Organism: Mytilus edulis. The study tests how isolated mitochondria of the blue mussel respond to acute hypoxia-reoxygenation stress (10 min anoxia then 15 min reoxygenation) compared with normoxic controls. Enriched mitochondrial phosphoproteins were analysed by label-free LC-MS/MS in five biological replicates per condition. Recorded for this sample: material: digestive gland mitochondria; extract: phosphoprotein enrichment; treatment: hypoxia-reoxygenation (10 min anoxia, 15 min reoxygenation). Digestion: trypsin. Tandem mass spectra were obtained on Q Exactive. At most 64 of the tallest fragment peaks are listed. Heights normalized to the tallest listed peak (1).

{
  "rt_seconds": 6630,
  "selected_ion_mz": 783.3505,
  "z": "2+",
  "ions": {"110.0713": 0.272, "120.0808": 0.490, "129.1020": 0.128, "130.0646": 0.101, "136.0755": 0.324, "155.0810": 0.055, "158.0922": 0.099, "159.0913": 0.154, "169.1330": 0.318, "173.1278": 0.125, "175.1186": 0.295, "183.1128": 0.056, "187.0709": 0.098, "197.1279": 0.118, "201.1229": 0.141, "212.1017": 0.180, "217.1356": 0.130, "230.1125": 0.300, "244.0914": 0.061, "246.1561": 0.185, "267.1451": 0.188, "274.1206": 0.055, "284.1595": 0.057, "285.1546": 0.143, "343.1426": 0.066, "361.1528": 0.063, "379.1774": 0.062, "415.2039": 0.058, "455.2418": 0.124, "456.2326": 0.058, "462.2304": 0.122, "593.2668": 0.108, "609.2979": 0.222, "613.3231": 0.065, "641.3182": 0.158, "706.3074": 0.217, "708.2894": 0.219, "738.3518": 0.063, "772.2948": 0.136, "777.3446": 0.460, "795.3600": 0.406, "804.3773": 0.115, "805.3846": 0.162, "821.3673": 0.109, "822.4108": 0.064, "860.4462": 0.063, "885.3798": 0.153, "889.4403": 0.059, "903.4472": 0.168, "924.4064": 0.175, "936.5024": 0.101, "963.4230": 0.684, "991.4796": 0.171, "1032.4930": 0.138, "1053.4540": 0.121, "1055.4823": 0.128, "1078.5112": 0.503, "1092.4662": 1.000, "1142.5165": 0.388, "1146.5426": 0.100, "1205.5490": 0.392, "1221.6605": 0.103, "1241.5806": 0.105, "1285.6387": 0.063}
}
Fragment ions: y1 at 175.1186; y2 at 246.1561; y5 at 706.3074; y6 at 777.3446; y7 at 963.4230; y8 at 1092.4662; y9 at 1205.5490; b3 at 230.1125; b4 at 361.1528; y1-NH3 at 158.0922; y3-NH3 at 415.2039; b3-H2O at 212.1017; b4-H2O at 343.1426; W immonium at 159.0913
Peptide call: AGTMIEWANC[+57.0215]WAR (confident, 99%)
Monoisotopic mass: 1564.6915 Da
Share of listed intensity explained: 35%
Measured neutral mass: 1564.686 Da